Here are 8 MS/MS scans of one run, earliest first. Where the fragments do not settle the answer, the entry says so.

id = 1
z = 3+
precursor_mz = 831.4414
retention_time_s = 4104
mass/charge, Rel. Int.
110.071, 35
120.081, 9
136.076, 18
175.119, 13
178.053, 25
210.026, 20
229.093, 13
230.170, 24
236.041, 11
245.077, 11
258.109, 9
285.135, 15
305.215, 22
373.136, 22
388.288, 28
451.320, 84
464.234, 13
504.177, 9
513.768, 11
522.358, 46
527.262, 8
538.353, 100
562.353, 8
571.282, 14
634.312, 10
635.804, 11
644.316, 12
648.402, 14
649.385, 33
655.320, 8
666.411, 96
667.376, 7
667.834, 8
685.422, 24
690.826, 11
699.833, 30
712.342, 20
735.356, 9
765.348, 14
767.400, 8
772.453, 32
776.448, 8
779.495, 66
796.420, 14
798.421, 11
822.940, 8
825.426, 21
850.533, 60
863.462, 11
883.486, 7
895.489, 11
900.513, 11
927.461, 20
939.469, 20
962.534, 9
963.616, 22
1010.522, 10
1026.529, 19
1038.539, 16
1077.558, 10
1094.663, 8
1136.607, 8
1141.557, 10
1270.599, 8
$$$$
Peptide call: M[Oxidation]SMK[TMTpro]EVDEQMLAIQSK[TMTpro]
Confidence in the match: fair, 65%
Competing matches: MSM[Oxidation]K[TMTpro]EVDEQMLAIQSK[TMTpro] - speculative, 30%
Protein match: Tubulin beta-3 chain (Tubb3, Q9ERD7)
Protein positions: 321-336
Fragment annotation, taking the likeliest candidate: 451.320 [y1] | 538.353 [y2] | 666.411 [y3] | 779.495 [y4] | 850.533 [y5] | 963.616 [y6] | 1094.663 [y7] | 798.421 [b4] | 927.461 [b5] | 464.234 [b5++] | 1026.529 [b6] | 513.768 [b6++] | 1141.557 [b7] | 571.282 [b7++] | 1270.599 [b8] | 635.804 [b8++] | 699.833 [b9++] | 765.348 [b10++] | 648.402 [y3-H2O] | 649.385 [y3-NH3] | 667.376 [y9-H2O++] | 863.462 [b5-CH4SO] | 962.534 [b6-CH4SO] | 1077.558 [b7-CH4SO] | 690.826 [b9-H2O++] | 245.077 [int(DE)] | 258.109 [int(EQ)] | 373.136 [int(DEQ)] | 504.177 [int(DEQM)] | 562.353 [int(K[TMTpro]E)] | 776.448 [int(K[TMTpro]EVD)] | 305.215 [cleaved tag]

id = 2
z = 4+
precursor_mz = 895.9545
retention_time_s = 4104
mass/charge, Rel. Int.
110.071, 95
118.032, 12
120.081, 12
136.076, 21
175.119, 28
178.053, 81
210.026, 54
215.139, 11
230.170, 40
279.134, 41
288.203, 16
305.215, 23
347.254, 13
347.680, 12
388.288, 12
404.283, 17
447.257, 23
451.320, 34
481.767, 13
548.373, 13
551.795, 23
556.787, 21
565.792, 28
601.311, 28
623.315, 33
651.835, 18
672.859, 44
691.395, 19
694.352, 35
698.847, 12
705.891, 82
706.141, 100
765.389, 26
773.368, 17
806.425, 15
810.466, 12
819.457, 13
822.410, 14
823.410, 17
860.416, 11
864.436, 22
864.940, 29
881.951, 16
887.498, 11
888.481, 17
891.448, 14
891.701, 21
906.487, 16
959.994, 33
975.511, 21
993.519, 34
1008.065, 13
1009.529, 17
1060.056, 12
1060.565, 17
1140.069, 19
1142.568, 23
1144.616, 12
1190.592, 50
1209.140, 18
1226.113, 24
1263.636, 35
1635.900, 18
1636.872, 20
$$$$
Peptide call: [TMTpro]-VASEQSSHATC[Carbamidomethyl]TVGVW[Trp->Kynurenin]IDAGSRYETEK[TMTpro]
Confidence in the match: good, 85%
Competing matches: none of these - speculative, 15%
Mass error: +3.6 ppm
Protein match: Cytochrome b-c1 complex subunit 1, mitochondrial (Uqcrc1, Q9CZ13)
Protein positions: 59-85
Fragment annotation: 451.320 [y1] | 672.859 [y9++] | 881.951 [y12++] | 959.994 [y14++] | 1009.529 [y15++] | 1060.056 [y16++] | 1140.069 [y17++] | 1190.592 [y18++] | 1226.113 [y19++] | 404.283 [b1] | 691.395 [b4] | 819.457 [b5] | 906.487 [b6] | 993.519 [b7] | 565.792 [b8++] | 601.311 [b9++] | 651.835 [b10++] | 860.416 [b14++] | 888.481 [b6-H2O] | 975.511 [b7-H2O] | 556.787 [b8-H2O++] | 773.368 [b12-H2O++] | 891.448 [precursor-H2O++++] | 891.701 [precursor-NH3++++] | 110.071 [imm. H] | 136.076 [imm. Y] | 305.215 [cleaved tag] | 1060.565 [y16++ 13C]

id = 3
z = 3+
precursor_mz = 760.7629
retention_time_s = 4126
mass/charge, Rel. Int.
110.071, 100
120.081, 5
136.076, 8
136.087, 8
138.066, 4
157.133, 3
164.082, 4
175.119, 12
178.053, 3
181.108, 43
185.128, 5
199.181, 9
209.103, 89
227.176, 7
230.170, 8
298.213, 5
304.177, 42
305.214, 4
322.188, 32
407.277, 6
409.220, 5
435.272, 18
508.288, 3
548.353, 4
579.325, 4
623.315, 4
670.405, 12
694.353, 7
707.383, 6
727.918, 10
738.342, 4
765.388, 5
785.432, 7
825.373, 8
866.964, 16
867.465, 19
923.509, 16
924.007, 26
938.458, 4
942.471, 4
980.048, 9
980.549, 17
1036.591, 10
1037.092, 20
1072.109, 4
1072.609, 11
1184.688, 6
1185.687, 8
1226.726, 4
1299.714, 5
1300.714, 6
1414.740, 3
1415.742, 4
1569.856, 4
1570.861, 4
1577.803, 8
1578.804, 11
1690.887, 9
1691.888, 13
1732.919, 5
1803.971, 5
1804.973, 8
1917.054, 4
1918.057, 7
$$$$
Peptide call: HALIIYDDLSK[TMTpro]QAVAYR
Confidence in the match: firm, 99%
Mass error: +3.1 ppm
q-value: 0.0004
Fragment annotation: 175.119 [y1] | 409.220 [y3] | 508.288 [y4] | 579.325 [y5] | 707.383 [y6] | 1226.726 [y8] | 670.405 [y9++] | 727.918 [y10++] | 1569.856 [y11] | 785.432 [y11++] | 1732.919 [y12] | 866.964 [y12++] | 923.509 [y13++] | 980.048 [y14++] | 1036.591 [y15++] | 1072.109 [y16++] | 209.103 [b2] | 322.188 [b3] | 435.272 [b4] | 548.353 [b5] | 304.177 [b3-H2O] | 181.108 [a2] | 407.277 [a4] | 157.133 [int(AL-CO)] | 185.128 [int(AL)] | 199.181 [int(LI-CO)] | 227.176 [int(LI)] | 298.213 [int(ALI)] | 110.071 [imm. H] | 136.076 [imm. Y] | 305.214 [cleaved tag] | 867.465 [y12++ 13C] | 924.007 [y13++ 13C] | 980.549 [y14++ 13C] | 1037.092 [y15++ 13C] | 1570.861 [y11 13C]

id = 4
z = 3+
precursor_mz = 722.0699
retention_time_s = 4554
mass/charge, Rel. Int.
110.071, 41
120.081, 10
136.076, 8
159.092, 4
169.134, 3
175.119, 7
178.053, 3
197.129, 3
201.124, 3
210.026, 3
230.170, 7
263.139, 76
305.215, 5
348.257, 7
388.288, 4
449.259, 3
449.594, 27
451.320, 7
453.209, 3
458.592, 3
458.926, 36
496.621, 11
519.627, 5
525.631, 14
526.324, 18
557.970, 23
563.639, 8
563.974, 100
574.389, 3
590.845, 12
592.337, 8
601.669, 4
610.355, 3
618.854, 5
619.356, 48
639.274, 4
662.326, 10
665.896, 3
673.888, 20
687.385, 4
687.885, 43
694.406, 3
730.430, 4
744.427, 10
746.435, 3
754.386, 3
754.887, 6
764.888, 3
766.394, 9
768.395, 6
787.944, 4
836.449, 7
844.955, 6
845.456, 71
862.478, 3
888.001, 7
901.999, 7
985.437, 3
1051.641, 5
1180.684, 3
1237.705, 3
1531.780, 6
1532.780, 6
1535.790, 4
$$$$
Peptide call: [TMTpro]-K[TMTpro]AQDEGHLSDIVPF
Confidence in the match: firm, 99%
Mass error: +2.7 ppm
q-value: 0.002
Protein match: Trifunctional enzyme subunit beta, mitochondrial (Hadhb, Q99JY0)
Protein positions: 255-268
Fragment annotation: 263.139 [y2] | 1051.641 [b4] | 526.324 [b4++] | 1180.684 [b5] | 590.845 [b5++] | 1237.705 [b6] | 619.356 [b6++] | 687.885 [b7++] | 744.427 [b8++] | 787.944 [b9++] | 845.456 [b10++] | 901.999 [b11++] | 610.355 [b6-H2O++] | 836.449 [b10-H2O++] | 169.134 [int(VP-CO)] | 197.129 [int(VP)] | 201.124 [int(LS)] | 453.209 [int(HLSD)] | 110.071 [imm. H] | 120.081 [imm. F] | 305.215 [cleaved tag]

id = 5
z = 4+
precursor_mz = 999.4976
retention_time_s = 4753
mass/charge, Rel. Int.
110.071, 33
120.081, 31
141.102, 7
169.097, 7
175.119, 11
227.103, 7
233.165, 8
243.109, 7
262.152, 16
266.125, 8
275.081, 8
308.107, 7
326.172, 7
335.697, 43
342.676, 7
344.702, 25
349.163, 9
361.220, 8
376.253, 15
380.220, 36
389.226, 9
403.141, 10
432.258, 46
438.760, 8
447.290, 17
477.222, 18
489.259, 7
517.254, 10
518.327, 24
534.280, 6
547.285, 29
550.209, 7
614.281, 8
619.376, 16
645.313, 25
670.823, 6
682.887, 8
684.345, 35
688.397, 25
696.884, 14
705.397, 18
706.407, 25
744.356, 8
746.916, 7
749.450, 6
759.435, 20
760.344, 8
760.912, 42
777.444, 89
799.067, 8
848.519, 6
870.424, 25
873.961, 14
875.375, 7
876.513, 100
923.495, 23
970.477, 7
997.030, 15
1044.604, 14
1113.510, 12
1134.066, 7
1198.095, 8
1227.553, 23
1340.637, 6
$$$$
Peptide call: [TMTpro]-AAATSAVPAPNHQPEVFC[Carbamidomethyl]NQIFINNEWHDAVSR
Confidence in the match: firm, 99%
Mass error: +2.7 ppm
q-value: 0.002
Protein match: Aldehyde dehydrogenase, mitochondrial (Aldh2, P47738)
Protein positions: 21-53
Fragment annotation: 175.119 [y1] | 262.152 [y2] | 361.220 [y3] | 432.258 [y4] | 547.285 [y5] | 684.345 [y6] | 342.676 [y6++] | 870.424 [y7] | 1113.510 [y9] | 1227.553 [y10] | 614.281 [y10++] | 1340.637 [y11] | 670.823 [y11++] | 744.356 [y12++] | 376.253 [b1] | 447.290 [b2] | 518.327 [b3] | 619.376 [b4] | 706.407 [b5] | 777.444 [b6] | 876.513 [b7] | 1044.604 [b9] | 696.884 [b12++] | 760.912 [b13++] | 873.961 [b15++] | 923.495 [b16++] | 997.030 [b17++] | 1134.066 [b19++] | 1198.095 [b20++] | 688.397 [b5-H2O] | 759.435 [b6-H2O] | 749.450 [a6] | 848.519 [a7] | 141.102 [int(PA-CO)] | 169.097 [int(PA)] | 227.103 [int(PE)] | 243.109 [int(NQ)] | 266.125 [int(HQ)] | 275.081 [int(C[Carbamidomethyl]N)] | 308.107 [int(FC[Carbamidomethyl])] | 326.172 [int(PEV)] | 349.163 [int(PNH)] | 403.141 [int(C[Carbamidomethyl]NQ)] | 477.222 [int(PNHQ)] | 517.254 [int(PAPNH)] | 550.209 [int(FC[Carbamidomethyl]NQ)] | 645.313 [int(PAPNHQ)] | 110.071 [imm. H] | 120.081 [imm. F]

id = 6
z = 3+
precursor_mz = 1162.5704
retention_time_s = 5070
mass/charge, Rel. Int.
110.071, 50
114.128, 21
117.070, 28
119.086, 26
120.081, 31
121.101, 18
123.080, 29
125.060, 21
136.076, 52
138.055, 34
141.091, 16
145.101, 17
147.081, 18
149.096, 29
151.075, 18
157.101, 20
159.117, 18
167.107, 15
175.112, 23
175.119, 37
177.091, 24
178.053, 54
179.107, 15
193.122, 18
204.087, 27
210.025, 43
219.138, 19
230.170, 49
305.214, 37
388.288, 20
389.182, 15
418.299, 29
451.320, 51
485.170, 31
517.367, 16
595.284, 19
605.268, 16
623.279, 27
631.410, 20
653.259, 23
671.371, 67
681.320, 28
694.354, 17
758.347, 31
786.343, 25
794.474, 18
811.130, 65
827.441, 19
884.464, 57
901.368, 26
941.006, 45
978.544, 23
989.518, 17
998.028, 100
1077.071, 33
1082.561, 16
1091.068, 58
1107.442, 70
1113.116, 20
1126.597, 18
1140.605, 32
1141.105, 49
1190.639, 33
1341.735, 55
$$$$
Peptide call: [TMTpro]-TC[Carbamidomethyl]DIK[TMTpro]DPSQNINWVVPEGGGGPAYN[Deamidated]GM
Confidence in the match: good, 85%
Competing matches: none of these - speculative, 15%
Mass error: +0.2 ppm
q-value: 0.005
Protein match: Electron transfer flavoprotein-ubiquinone oxidoreductase, mitochondrial (Etfdh, Q921G7)
Protein positions: 590-616
Fragment annotation: 485.170 [y4] | 653.259 [y6] | 1107.442 [y12] | 681.320 [b3] | 1341.735 [b6] | 671.371 [b6++] | 827.441 [b9++] | 884.464 [b10++] | 941.006 [b11++] | 998.028 [b12++] | 1091.068 [b13++] | 1140.605 [b14++] | 989.518 [b12-NH3++] | 1082.561 [b13-NH3++] | 389.182 [int(GPAY)] | 136.076 [imm. Y] | 305.214 [cleaved tag] | 1141.105 [b14++ 13C]

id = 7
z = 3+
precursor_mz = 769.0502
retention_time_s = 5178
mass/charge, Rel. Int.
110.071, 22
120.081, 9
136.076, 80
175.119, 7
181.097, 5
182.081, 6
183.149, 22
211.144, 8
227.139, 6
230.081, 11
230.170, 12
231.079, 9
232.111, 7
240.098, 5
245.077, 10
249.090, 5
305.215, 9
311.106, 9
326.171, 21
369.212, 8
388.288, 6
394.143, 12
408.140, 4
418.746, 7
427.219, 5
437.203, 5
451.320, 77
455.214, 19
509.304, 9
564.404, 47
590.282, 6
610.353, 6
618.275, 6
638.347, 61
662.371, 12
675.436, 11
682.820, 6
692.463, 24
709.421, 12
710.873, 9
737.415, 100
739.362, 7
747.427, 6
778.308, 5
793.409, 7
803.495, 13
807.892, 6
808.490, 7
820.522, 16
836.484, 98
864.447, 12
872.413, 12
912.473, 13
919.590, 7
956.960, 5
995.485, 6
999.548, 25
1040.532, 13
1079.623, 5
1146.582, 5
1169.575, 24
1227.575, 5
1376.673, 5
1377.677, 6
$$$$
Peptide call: [TMTpro]-IEDMAMMTHLHEPAVLY
Confidence in the match: good, 85%
Competing matches: none of these - speculative, 15%
Mass error: +0.5 ppm
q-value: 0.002
Fragment annotation: 182.081 [y1] | 662.371 [b3] | 793.409 [b4] | 864.447 [b5] | 995.485 [b6] | 1227.575 [b8] | 682.820 [b9++] | 739.362 [b10++] | 807.892 [b11++] | 872.413 [b12++] | 110.071 [imm. H] | 136.076 [imm. Y] | 305.215 [cleaved tag]

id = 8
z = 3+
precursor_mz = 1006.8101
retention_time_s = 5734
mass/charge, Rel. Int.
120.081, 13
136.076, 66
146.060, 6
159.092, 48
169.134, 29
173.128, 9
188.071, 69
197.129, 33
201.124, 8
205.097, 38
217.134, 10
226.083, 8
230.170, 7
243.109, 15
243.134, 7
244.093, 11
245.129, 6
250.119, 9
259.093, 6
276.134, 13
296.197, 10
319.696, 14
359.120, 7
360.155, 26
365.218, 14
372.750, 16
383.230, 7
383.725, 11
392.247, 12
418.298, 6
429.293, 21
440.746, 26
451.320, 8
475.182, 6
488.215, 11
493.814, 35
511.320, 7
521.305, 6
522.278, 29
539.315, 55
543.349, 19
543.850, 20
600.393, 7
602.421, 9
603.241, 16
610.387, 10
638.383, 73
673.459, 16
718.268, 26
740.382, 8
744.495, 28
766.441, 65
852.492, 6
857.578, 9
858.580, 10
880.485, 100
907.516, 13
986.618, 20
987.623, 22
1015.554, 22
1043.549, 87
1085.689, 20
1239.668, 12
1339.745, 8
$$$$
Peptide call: [TMTpro]-SFVQNYPVVSIEDPFDQDDWGAW
Confidence in the match: good, 90%
Mass error: +1.3 ppm
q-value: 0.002
Protein match: Alpha-enolase (Eno1, P17182)
Protein positions: 282-304
Fragment annotation: 205.097 [y1] | 276.134 [y2] | 392.247 [b1] | 539.315 [b2] | 638.383 [b3] | 766.441 [b4] | 880.485 [b5] | 1043.549 [b6] | 1239.668 [b8] | 521.305 [b2-H2O] | 511.320 [a2] | 610.387 [a3] | 852.492 [a5] | 1015.554 [a6] | 169.134 [int(PV-CO)] | 173.128 [int(SI-CO)] | 197.129 [int(PV)] | 201.124 [int(SI)] | 217.134 [int(PF-CO)] | 243.109 [int(QN)] | 243.134 [int(IE)] | 244.093 [int(DQ)] | 245.129 [int(PF)] | 296.197 [int(PVV)] | 359.120 [int(DQD)] | 360.155 [int(DPF)] | 383.230 [int(PVVS)] | 475.182 [int(DPFD)] | 488.215 [int(PFDQ)] | 603.241 [int(PFDQD)] | 718.268 [int(PFDQDD)] | 120.081 [imm. F] | 136.076 [imm. Y] | 159.092 [imm. W]

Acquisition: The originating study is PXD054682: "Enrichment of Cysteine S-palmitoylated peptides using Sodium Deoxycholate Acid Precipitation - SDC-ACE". Organisms in this study: Acyrthosiphon pisum and Mus musculus. The study introduces SDC-ACE, an enrichment method for S-palmitoylated peptides based on their co-precipitation with sodium deoxycholate under acidic conditions. It is applied to mouse brain, to six mouse tissues compared by TMTpro labelling, and to brains of diabetic db/db mice versus wild type. The protein sample was treated with trypsin for digestion. Acquired with HCD fragmentation.